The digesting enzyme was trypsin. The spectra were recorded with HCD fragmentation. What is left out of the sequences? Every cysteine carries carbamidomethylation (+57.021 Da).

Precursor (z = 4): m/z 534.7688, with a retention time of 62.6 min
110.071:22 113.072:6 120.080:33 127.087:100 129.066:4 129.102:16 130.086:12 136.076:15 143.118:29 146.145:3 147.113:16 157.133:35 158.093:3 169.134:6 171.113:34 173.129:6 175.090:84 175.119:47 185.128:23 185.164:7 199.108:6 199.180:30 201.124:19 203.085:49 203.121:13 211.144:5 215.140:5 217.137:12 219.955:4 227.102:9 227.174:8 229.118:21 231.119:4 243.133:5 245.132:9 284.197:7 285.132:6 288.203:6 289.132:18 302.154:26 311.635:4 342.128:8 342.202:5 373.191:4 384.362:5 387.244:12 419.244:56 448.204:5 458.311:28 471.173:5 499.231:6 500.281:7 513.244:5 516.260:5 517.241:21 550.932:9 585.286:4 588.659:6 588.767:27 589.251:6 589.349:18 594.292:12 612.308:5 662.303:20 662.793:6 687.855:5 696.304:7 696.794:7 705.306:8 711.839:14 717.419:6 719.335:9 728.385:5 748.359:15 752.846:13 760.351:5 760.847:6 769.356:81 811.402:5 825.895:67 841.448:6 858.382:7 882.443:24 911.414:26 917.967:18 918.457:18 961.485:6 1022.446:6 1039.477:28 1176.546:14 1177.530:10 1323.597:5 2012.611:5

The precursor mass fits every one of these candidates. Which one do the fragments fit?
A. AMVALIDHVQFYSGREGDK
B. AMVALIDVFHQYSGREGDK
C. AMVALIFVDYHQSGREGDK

B, AMVALIDVFHQYSGREGDK. Count the b and y ions that match: 15 for A, 20 for B and 15 for C.

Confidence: 99%
Peak assignments: imm. H 110.071, imm. F 120.080, y1-H2O 129.102, y1-NH3 130.086, imm. Y 136.076, internal-VA-CO 143.118, y1 147.113, internal-AL-CO 157.133, internal-VA 171.113, a2 175.090, internal-AL 185.128, internal-LI-CO 199.180, internal-ID-CO 201.124, b2 203.085, internal-MV-CO 203.121, internal-LI 227.174, internal-ID 229.118, internal-MV 231.119, internal-VAL 284.197, b3 302.154, internal-LID 342.202, b4 373.191, y4 448.204, internal-DVFH 499.231, y13+++ 513.244, y14+++ 550.932, y10++ 588.767, y16+++ 612.308, y11++ 662.303, y12++ 711.839, y7 748.359, y13-H2O++ 760.351, y13-NH3++ 760.847, y13++ 769.356, y14++ 825.895, y15++ 882.443, y8 911.414, y16++ 917.967, y9-NH3 1022.446, y9 1039.477, y10 1176.546, y11 1323.597